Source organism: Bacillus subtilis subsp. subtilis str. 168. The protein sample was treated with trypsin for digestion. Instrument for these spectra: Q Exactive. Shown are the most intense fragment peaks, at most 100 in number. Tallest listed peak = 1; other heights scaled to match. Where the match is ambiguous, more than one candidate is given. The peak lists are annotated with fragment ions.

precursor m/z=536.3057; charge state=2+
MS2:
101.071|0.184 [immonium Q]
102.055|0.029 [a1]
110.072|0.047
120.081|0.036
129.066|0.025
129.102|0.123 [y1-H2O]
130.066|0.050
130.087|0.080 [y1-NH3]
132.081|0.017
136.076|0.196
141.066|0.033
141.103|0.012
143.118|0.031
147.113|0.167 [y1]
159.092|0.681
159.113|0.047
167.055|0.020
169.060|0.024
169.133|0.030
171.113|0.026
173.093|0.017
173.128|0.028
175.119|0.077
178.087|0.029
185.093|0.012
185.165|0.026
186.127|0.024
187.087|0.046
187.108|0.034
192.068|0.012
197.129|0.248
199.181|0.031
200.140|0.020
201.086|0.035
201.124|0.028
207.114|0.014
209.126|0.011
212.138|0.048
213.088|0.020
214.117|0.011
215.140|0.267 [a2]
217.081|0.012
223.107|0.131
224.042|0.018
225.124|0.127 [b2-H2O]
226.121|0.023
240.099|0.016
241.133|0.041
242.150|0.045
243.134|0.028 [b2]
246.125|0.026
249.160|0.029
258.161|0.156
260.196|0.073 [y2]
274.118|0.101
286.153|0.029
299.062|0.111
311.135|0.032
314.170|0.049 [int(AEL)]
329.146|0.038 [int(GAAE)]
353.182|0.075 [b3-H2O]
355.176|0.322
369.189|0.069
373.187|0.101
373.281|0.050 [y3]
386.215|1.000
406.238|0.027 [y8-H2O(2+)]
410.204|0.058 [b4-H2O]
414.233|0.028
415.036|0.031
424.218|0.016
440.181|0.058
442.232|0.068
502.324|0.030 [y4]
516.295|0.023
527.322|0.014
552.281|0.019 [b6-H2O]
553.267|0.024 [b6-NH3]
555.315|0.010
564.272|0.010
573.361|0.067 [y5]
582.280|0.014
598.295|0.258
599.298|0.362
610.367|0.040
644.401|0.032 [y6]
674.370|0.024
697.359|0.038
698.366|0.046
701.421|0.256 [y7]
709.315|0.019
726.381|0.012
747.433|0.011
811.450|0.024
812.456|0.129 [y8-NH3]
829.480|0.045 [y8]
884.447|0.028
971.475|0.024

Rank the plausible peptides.
ELQGAAELIK
Confidence: 99%

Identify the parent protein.
3D-(3,5/4)-trihydroxycyclohexane-1,2-dione hydrolase (iolD, P42415), residues 219 to 228.